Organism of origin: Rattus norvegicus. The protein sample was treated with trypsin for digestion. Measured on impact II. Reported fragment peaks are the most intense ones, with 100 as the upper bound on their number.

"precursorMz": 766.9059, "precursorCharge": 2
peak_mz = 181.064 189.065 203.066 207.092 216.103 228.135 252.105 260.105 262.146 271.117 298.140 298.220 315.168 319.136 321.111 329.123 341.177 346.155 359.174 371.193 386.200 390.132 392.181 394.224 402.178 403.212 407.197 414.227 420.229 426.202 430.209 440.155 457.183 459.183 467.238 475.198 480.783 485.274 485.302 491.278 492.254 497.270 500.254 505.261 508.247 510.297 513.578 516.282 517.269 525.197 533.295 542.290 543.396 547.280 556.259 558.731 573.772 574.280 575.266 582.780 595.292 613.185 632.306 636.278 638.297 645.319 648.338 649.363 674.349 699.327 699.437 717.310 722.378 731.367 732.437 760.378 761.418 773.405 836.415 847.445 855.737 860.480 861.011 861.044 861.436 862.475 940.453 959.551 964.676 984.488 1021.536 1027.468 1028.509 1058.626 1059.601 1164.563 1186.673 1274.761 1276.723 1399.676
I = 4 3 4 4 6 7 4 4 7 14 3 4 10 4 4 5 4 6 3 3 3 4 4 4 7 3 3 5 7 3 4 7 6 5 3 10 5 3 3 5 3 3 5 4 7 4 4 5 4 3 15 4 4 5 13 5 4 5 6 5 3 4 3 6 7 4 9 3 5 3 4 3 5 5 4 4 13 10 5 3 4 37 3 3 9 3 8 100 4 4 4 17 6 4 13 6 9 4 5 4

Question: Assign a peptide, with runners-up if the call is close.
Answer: MGASQVVVIDLSASR (prob. 99%)

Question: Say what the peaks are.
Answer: 262.146 is y(2) +SR, 533.295 is y(5) +LSA, 648.338 is y(6) +D, 761.418 is y(7) +I, 860.480 is y(8) +V, 959.551 is y(9) +V, 1058.626 is y(10) +V, 1186.673 is y(11) +Q, 189.065 is b(2) +MG, 260.105 is b(3) +A, 475.198 is b(5) +SQ, 516.282 is y(5)-NH3, 329.123 is b(4)-H2O, 457.183 is b(5)-H2O, 556.259 is b(6)-H2O, 315.168 is internal-SQV, 386.200 is internal-ASQV

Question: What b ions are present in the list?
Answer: b2, b3 and b5.

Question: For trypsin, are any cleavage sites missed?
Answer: There are none.

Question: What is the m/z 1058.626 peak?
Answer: m/z 1058.626 = y(10); the last 10 residues (VVVIDLSASR), charge 1+.